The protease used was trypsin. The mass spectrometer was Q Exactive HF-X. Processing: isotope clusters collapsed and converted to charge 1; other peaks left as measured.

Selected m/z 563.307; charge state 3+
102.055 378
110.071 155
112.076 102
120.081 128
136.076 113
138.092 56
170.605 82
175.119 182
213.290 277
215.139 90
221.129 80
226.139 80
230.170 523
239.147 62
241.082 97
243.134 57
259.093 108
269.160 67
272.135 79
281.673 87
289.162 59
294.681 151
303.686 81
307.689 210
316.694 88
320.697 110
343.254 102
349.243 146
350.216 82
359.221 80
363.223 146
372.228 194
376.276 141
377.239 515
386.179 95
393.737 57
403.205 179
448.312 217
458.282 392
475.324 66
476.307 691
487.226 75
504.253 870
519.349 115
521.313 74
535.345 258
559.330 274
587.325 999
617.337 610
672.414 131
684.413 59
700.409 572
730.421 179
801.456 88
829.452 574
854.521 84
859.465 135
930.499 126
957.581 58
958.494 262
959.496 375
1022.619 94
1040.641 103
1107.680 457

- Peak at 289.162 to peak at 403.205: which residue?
  The observed gap, 114.043, agrees with the residue mass of asparagine (N), 114.043.

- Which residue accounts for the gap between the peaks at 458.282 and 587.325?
  Delta = 129.043; match: glutamate (E) (residue mass 129.043).

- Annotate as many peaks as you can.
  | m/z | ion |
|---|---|
| 175.12 | y1 |
| 289.16 | y2 |
| 403.21 | y3 |
| 504.25 | y4 |
| 617.34 | y5 |
| 730.42 | y6 |
| 859.47 | y7 |
| 343.25 | b1 |
| 458.28 | b2 |
| 587.33 | b3 |
| 700.41 | b4 |
| 829.45 | b5 |
| 958.49 | b6 |
| 272.14 | y2-NH3 |
| 386.18 | y3-NH3 |
| 487.23 | y4-NH3 |
| 559.33 | a3 |
| 672.41 | a4 |
| 801.46 | a5 |
| 930.50 | a6 |
| 215.14 | LT internal |
| 241.08 | EE-H2O internal |
| 243.13 | EL internal |
| 259.09 | EE internal |
| 102.06 | Imm-E |
| 230.17 | intact tag |

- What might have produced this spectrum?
  (+229.16)-LDELEELLTNNR
Confidence: 0.99
Lower-ranked matches: -

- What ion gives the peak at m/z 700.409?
  The signal at m/z 700.409 corresponds to b4, namely the first 4 residues (LDEL), charge 1+.